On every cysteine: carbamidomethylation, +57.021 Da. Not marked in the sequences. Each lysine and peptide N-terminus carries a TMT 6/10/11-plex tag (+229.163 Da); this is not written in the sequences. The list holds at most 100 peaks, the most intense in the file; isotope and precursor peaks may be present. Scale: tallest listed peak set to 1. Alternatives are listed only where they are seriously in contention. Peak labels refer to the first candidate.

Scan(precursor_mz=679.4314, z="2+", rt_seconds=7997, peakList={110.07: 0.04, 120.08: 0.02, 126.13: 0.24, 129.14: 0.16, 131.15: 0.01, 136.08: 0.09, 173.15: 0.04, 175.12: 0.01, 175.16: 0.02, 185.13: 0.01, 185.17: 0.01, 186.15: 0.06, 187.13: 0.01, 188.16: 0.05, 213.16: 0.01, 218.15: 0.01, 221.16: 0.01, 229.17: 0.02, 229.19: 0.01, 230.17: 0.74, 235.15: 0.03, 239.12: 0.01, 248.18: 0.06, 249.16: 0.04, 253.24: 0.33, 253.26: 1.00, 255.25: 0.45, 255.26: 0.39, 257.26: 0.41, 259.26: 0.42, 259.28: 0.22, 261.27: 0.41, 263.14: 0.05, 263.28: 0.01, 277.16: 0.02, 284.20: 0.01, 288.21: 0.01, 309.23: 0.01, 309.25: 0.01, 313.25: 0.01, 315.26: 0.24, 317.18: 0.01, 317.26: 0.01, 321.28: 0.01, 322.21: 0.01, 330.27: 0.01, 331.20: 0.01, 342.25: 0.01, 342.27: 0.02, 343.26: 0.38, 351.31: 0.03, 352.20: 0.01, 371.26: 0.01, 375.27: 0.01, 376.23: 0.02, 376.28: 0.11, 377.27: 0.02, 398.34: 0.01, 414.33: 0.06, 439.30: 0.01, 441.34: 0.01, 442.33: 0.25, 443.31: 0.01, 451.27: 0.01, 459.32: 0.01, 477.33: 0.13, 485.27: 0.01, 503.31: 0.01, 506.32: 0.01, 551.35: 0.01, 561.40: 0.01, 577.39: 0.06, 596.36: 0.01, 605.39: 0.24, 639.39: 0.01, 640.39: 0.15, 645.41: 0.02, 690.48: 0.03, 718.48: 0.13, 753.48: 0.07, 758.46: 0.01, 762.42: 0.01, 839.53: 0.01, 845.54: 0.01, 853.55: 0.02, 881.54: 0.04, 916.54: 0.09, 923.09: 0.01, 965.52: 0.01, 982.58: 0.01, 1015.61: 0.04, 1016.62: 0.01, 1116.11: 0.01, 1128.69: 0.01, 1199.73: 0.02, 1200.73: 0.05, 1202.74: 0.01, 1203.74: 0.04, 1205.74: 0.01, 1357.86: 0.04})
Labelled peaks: y1+ +K (376.28), y2+ +T (477.33), y3+ +Y (640.39), y4+ +L (753.48), y5+ +Y (916.54), y6+ +V (1015.61), b1+ +L (343.26), b2+ +V (442.33), b3+ +Y (605.39), b4+ +L (718.48), b5+ +Y (881.54), b6+ +T (982.58), y2-H2O+ (459.32), a1+ (315.26), a2+ (414.33), a3+ (577.39), a4+ (690.48), a5+ (853.55), precursor+ (1357.86), int(VYL) (376.23), Y immonium (136.08), intact tag (230.17), tag reporter (126.13), tag reporter (129.14), tag reporter (131.15), y6+ iso1 (1016.62)
ID: LVYLYTK
Estimated confidence: 99%
Formula: C61[13C]8H110N10[15N]2O15 | Calculated monoisotopic mass: 1356.8423 Da | Precursor error: +4.4 ppm | Bond coverage: 6 of 6 | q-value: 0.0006 | From protein: Large ribosomal subunit protein eL34 (MGAL_10B086168, A0A8B6DFH3) | Position in protein: 53-59 | Neutral mass: 1356.848 Da | Residues whose order the peaks leave open: none

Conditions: Organism: Mytilus galloprovincialis. Sample details: material: oocytes; multiplexed conditions: seawater control, DMSO 1.5 M, ethylene glycol 1.5 M, each cryoprotectant with flash freezing or monitored slow freezing; fraction: 8. Digest: trypsin. Instrument for these spectra: LTQ Orbitrap Elite.